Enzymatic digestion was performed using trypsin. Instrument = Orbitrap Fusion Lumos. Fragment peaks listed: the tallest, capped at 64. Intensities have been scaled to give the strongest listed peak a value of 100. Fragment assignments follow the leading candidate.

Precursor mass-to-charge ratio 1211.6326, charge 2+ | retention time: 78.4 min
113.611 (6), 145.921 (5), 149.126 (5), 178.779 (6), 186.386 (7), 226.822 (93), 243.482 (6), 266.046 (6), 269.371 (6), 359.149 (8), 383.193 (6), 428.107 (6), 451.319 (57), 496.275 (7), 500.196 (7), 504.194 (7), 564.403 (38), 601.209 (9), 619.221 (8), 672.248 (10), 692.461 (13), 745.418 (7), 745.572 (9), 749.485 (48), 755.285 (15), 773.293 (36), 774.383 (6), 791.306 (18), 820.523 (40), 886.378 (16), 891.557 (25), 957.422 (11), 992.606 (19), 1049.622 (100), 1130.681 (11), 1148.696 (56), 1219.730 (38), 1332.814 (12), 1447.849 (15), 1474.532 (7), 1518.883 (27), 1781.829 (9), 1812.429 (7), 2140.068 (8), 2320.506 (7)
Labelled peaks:
451.319: y1
564.403: y2
692.461: y3
749.485: y4
820.523: y5
891.557: y6
992.606: y7
1049.622: y8
1148.696: y9
1219.730: y10
1332.814: y11
1447.849: y12
1518.883: y13
504.194: b5
619.221: b6
791.306: b8
1130.681: y9-18
601.209: b6-18
672.248: b7-18
773.293: b8-18
886.378: b9-18
957.422: b10-18
First choice: SGETEDATIADLAVGTAAGQIK(+304.21) 99%
Calculated monoisotopic mass: 2421.2560 Da; Intensity explained: 71%; Order not fixed by the main ion series: S1-E5, A7-T8